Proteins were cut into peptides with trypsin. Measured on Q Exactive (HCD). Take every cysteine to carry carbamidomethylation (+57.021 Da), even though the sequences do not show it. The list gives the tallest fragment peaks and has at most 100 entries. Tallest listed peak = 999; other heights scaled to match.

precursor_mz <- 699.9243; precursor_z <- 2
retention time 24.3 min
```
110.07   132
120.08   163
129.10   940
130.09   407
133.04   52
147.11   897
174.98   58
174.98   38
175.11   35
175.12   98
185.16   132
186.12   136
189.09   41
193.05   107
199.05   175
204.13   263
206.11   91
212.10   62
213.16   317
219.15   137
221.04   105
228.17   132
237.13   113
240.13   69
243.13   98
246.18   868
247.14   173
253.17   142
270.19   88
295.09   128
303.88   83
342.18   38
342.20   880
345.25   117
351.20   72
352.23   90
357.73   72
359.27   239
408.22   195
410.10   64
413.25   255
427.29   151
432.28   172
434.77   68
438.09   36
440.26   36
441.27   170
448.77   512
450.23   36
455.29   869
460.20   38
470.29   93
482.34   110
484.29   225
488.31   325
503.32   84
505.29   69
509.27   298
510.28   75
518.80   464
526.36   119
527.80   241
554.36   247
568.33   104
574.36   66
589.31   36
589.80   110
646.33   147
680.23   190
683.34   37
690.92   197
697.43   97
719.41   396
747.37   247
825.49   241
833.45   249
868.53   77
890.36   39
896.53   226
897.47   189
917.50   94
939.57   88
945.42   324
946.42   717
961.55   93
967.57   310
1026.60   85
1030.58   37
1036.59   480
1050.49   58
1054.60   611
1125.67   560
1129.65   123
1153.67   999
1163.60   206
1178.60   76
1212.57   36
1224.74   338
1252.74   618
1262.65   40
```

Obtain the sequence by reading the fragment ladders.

The precursor, m/z 699.9243 with charge state 2+, has neutral mass 1397.834 Da.

y series, read from the C-terminus, starting from water plus a proton (19.018):
y1 147.11: +128.09 = K
y2 246.18: +99.07 = V
y3 345.25: +99.07 = V
y4 432.28: +87.03 = S
y5 503.32: +71.04 = A
y6 574.36: +71.04 = A
y ion 917.50: +343.14 = a gap, left open
y ion 1030.58: +113.08 = L/I
y ion 1129.65: +99.07 = V
Last y ion to whole peptide (MH+): 269.19 = perhaps L/I + R (order unknown)

b series, N-terminal residue first, counted from a proton (1.007):
b2 270.19: +269.18 = perhaps L/I + R (order unknown)
b4 482.34: +212.15 = perhaps L/I + V (order unknown)
b6 697.43: +215.09 = perhaps N + T, or Q + S (order unknown)
b7 825.49: +128.06 = Q
b8 896.53: +71.04 = A
b9 967.57: +71.04 = A
b10 1054.60: +87.03 = S
b11 1153.67: +99.07 = V
b12 1252.74: +99.07 = V
From the last b ion to the whole peptide (MH+ - H2O): 128.09 = K

Partial sequence: [gap 269.18]VL[gap 215.09]QAASVVK. L stands for leucine or isoleucine, which have the same mass.

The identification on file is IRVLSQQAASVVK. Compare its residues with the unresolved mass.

269.18: IR, 269.185 by calculation
215.09: SQ, 215.091 by calculation
Its calculated mass is 1397.835 Da, and the precursor gives 1397.834.

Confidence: 0.99
Peak labels:
129.10: y1-18
130.09: y1-17
147.11: y1
185.16: internal VL-28
213.16: internal VL
228.17: y2-18
246.18: y2
253.17: b2-17
270.19: b2
345.25: y3
352.23: b3-17
413.25: b7^2
432.28: y4
440.26: b8-17^2
448.77: b8^2
482.34: b4
484.29: b9^2
503.32: y5
518.80: b10-18^2
527.80: b10^2
568.33: b11-18^2
574.36: y6
690.92: parent-18^2
697.43: b6
825.49: b7
868.53: a8
896.53: b8
917.50: y9
939.57: a9
967.57: b9
1026.60: a10
1030.58: y10
1036.59: b10-18
1054.60: b10
1125.67: a11
1129.65: y11
1153.67: b11
1224.74: a12
1252.74: b12